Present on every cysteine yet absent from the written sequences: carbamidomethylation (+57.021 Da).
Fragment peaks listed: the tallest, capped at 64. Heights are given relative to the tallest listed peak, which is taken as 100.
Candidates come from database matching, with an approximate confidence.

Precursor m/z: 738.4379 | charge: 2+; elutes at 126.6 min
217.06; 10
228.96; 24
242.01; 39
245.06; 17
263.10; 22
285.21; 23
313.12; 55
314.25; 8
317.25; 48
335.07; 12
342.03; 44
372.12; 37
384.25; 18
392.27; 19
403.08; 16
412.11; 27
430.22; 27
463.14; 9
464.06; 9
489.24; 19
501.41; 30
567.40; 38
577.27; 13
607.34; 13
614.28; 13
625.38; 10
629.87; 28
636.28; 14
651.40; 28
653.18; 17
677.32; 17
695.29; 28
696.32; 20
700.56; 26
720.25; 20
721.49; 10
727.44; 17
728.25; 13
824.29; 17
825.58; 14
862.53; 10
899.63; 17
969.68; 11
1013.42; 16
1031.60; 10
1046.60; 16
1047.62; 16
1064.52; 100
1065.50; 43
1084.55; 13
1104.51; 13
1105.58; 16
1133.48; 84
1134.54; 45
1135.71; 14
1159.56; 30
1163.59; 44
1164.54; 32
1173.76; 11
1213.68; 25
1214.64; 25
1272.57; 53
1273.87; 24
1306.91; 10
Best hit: AVAAVN[-17.0265]GPIAQALIGK
Certainty: 0.70
Neutral mass: 1474.861 Da
Explained peaks: b3 at 242.01, a4 at 285.21, b4 at 313.12, y3 at 317.25, a5 at 384.25, b5 at 412.11, y4 at 430.22, y5 at 501.41, y7 at 700.56, b12 at 1046.60, y11 at 1064.52, y11 13C at 1065.50, b13 at 1159.56, y12 at 1163.59, y12 13C at 1164.54, b14 at 1272.57

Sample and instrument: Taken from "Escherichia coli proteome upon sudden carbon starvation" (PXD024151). Sample origin: Escherichia coli. The study compares the proteome of Escherichia coli in exponential growth in LB with cells that were suddenly shifted to carbon-free M9 salts for 4 hours. Each condition has two biological replicates, analysed label-free. Sample conditions: material: cells. Enzyme used for proteolysis: trypsin. MS2 spectra: CID, acquired on LTQ Orbitrap Elite. Fragments were measured at unit resolution, so match them within 0.5 m/z.